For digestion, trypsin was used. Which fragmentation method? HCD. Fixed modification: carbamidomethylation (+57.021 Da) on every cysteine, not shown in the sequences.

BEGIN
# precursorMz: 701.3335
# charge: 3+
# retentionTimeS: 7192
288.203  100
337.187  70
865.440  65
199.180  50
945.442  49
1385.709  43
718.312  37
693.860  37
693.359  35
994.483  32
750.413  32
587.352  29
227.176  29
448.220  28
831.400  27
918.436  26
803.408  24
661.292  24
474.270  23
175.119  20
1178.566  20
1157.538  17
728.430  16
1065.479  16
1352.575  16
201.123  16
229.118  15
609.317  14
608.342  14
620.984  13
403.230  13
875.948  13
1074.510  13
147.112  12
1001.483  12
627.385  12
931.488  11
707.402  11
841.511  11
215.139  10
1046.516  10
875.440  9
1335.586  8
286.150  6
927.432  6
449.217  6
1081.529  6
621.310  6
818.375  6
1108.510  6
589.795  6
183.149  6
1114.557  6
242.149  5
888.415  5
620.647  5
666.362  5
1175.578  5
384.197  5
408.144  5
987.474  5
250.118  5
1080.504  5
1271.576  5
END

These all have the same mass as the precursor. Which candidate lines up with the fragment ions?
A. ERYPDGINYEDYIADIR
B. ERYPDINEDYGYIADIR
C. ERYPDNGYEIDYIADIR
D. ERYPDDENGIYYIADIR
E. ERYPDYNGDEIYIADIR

A

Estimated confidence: 99%
Fragment matches: 175.119 is y1, 288.203 is y2, 403.230 is y3, 474.270 is y4, 587.352 is y5, 750.413 is y6, 865.440 is y7, 994.483 is y8, 1157.538 is y9, 1271.576 is y10, 286.150 is b2, 449.217 is b3, 661.292 is b5, 718.312 is b6, 831.400 is b7, 945.442 is b8, 1108.510 is b9, 1352.575 is b11, 818.375 is y14-H2O²⁺, 927.432 is b8-H2O, 803.408 is a7, 1080.504 is a9, 201.123 is int. DI-CO, 229.118 is int. DI, 448.220 is int. GINY